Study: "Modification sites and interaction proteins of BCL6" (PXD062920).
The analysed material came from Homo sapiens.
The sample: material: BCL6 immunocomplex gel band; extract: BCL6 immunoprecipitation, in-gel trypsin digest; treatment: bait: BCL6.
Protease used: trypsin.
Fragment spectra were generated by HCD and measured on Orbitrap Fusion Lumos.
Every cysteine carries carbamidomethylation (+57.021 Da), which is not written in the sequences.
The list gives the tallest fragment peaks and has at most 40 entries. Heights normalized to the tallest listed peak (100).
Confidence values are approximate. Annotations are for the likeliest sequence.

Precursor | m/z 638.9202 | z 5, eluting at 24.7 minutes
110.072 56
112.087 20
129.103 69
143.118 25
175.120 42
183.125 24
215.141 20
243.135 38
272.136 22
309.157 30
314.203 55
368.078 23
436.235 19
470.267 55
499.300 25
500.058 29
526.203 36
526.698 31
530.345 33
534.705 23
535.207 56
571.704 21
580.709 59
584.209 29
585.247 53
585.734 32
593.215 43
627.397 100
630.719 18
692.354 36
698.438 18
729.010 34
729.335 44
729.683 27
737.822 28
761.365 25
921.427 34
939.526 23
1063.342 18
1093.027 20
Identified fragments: y4 at 530.35; y5 +P at 627.40; y5^2 at 314.20; y6 +A at 698.44; b13^2 at 737.82; b19^2 at 1093.03; b19^3 at 729.01; b20^3 +P at 761.37; y1-H2O at 129.10; internal-PPN at 309.16; Imm-H at 110.07; Imm-R-NH3 at 112.09
Sequences that fit:
1) ASKEEERPSSEDEIALHFEPPNAPLNRK, 60%
2) something else, 40%